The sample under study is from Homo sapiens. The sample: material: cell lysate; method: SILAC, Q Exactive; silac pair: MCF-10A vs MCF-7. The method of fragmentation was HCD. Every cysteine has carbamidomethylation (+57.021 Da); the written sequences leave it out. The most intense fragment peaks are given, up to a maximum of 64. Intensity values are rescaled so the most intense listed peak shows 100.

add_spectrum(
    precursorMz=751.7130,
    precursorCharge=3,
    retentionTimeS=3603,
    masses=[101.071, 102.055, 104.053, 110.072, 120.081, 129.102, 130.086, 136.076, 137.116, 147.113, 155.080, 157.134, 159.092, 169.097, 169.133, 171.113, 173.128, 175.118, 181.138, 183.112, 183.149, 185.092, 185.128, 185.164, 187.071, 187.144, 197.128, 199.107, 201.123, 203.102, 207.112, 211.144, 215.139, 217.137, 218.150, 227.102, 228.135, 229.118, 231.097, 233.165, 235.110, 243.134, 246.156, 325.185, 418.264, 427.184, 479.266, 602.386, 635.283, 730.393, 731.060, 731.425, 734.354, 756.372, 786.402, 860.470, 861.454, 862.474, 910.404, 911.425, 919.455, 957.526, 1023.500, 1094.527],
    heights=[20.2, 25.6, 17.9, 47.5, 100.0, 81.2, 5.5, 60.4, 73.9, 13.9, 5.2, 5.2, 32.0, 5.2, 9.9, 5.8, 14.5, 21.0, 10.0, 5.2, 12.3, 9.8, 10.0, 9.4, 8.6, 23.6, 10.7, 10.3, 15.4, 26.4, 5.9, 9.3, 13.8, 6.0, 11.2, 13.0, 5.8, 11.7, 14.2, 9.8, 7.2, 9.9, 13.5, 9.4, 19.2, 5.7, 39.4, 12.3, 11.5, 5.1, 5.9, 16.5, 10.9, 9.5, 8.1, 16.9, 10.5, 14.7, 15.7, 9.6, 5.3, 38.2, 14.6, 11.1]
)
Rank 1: FSVFHYEIANSPEEAISLAK via the M+1 peak (prob. 90%)
Modifications: none
Chemical formula: C104H154N24O32
Calculated mass: 2251.1161 Da
Source protein: 14-3-3 protein sigma (SFN, P31947)
Location: 176-195
Organism: Homo sapiens
Precursor neutral mass: 2252.117 Da (M+1 peak)
Peak assignments:
147.11 → y1
218.15 → y2
418.26 → y4
602.39 → y6
731.43 → y7
860.47 → y8
957.53 → y9
479.27 → y9(2+)
235.11 → b2
910.40 → b7
1023.50 → b8
1094.53 → b9
129.10 → y1-18
130.09 → y1-17
201.12 → y2-17
207.11 → a2
157.13 → IA-28 internal
185.09 → SP internal
185.13 → IA internal
199.11 → PE-28 internal
215.14 → EI-28 internal
227.10 → PE internal
243.13 → EI internal
427.18 → PEEA internal
102.06 → immonium E
110.07 → immonium H
120.08 → immonium F
136.08 → immonium Y